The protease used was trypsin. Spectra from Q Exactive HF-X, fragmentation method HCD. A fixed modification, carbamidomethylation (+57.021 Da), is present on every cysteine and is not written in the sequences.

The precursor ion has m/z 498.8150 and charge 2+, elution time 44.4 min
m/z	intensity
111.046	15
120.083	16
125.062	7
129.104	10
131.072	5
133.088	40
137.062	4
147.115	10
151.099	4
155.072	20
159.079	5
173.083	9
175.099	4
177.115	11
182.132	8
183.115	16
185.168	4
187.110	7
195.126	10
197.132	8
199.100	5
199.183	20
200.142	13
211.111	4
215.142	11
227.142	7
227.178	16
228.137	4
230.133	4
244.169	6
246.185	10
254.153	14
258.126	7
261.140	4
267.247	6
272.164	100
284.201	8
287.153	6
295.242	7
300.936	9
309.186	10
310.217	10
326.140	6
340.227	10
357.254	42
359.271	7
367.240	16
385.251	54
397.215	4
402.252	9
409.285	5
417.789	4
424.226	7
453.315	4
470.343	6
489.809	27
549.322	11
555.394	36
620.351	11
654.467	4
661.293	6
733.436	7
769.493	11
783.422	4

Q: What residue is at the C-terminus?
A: K (lysine).

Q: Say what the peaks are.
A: 147.115 is y1, 246.185 is y2, 359.271 is y3, 555.394 is y5, 654.467 is y6, 769.493 is y7, 385.251 is y7^2, 228.137 is b2, 129.104 is y1-18, 211.111 is b2-17, 326.140 is b3-17, 424.226 is b4-18, 620.351 is b6-18, 733.436 is b7-18, 200.142 is a2, 489.809 is precursor-18^2, 310.217 is int PVI, 409.285 is int VPVI

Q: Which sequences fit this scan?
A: QVDVPVIVK
Certainty: confident